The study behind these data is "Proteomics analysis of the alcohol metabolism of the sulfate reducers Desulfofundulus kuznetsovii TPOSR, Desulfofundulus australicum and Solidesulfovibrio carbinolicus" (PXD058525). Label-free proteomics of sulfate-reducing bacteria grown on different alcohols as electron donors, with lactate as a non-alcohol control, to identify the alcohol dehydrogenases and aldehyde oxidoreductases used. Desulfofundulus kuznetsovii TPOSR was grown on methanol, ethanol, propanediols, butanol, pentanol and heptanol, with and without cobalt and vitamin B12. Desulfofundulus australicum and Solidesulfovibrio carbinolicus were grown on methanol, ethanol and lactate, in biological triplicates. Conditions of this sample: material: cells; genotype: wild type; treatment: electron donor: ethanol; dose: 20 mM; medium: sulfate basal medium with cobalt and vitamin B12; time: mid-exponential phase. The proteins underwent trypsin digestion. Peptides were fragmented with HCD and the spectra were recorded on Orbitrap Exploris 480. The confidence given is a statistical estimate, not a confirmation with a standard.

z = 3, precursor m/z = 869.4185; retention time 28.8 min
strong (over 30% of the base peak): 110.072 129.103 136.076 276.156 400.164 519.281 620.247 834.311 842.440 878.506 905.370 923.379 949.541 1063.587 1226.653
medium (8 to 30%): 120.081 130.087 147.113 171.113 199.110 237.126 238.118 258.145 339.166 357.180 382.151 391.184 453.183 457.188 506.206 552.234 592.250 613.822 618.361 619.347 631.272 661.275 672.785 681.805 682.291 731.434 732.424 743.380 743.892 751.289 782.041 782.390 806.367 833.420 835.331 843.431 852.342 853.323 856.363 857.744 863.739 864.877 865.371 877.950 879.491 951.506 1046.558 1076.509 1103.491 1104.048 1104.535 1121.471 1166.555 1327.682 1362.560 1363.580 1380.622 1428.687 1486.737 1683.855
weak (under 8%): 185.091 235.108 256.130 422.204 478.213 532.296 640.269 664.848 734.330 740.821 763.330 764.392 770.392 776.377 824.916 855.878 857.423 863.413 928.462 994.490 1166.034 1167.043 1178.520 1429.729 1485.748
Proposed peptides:
- DFHGYMTAPTGTTYNAFLVKDEK (very high)
Precursor error: +6.8 ppm
Matched intensity: 73%
Backbone bonds with an ion: 17 of 22
Protein: MBL fold metallo-hydrolase (C3Y92_04040, A0A4P6HJ40)
Location: 22-44
Neutral mass: 2605.234 Da
Residues whose order the peaks leave open: D1-H3, P9-T10, G11-T12, L18-V19
Labelled peaks: 110.072 immonium H; 120.081 immonium F; 129.103 y1-18; 130.087 y1-17; 136.076 immonium Y; 147.113 y1; 171.113 PT-28 internal; 199.110 PT internal; 235.108 a2; 238.118 PTG-18 internal; 256.130 PTG internal; 258.145 y2-18; 276.156 y2; 357.180 PTGT internal; 382.151 b3-18; 391.184 y3; 400.164 b3; 453.183 b8-18^2; 457.188 b4; 519.281 y4; 532.296 y9^2; 552.234 b10-18^2; 592.250 a5; 613.822 y10^2; 620.247 b5; 631.272 b12-18^2; 640.269 b12^2; 681.805 b13-18^2; 731.434 y6; 743.380 y13^2; 751.289 b6; 763.330 b14-18^2; 833.420 y15-18^2; 834.311 b7-18; 842.440 y15^2; 852.342 b7; 855.878 b16-18^2; 856.363 b16-17^2; 863.413 precursor-18^3; 863.739 precursor-17^3; 864.877 b16^2; 865.371 b16^2 13C; 877.950 y16^2; 878.506 y7; 905.370 b8-18; 923.379 b8; 928.462 y17^2; 949.541 y8; 1046.558 y9-17; 1063.587 y9; 1104.048 y20^2; 1121.471 b10; 1166.034 b21^2; 1226.653 y10; 1327.682 y11; 1362.560 b13-18; 1485.748 y13; 1683.855 y15